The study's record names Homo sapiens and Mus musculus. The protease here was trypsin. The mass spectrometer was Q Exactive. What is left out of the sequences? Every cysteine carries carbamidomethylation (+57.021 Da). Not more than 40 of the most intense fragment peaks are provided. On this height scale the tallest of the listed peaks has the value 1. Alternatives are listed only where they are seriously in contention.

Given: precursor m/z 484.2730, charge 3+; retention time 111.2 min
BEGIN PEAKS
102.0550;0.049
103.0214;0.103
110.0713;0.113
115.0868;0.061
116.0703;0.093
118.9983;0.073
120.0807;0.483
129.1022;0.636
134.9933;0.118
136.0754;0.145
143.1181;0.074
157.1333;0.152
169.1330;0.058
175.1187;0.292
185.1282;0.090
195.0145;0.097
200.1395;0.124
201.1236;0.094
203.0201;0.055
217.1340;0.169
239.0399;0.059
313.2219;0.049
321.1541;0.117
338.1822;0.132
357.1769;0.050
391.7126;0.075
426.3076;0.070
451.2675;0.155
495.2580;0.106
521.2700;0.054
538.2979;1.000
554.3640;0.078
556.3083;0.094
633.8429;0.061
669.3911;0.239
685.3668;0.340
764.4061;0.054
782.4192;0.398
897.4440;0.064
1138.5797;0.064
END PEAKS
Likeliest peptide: LAKLQDPFSLYR
Estimated confidence: confident
Mods: none; Formula: C68H107N17O18; Monoisotopic mass: 1449.7980 Da; Mass error: -0.6 ppm; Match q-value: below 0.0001; Protein match: Succinate dehydrogenase [ubiquinone] iron-sulfur subunit, mitochondrial (SDHB, P21912); Protein positions: 231-242; Observed mass: 1449.797 Da; Residues whose order the peaks leave open: L1-A2
Peak annotations:
- Imm-F, 120.0807
- Imm-Y, 136.0754
- a2, 157.1333
- y1, 175.1187
- b2, 185.1282
- int. AK, 200.1395
- int. SL, 201.1236
- b3, 313.2219
- y2-NH3, 321.1541
- y2, 338.1822
- int. LQD, 357.1769
- y6^2, 391.7126
- b4, 426.3076
- y3, 451.2675
- y4-NH3, 521.2700
- y4, 538.2979
- b5, 554.3640
- y10^2, 633.8429
- b6, 669.3911
- y5, 685.3668
- y6-H2O, 764.4061
- y6, 782.4192
- y7, 897.4440
- y9, 1138.5797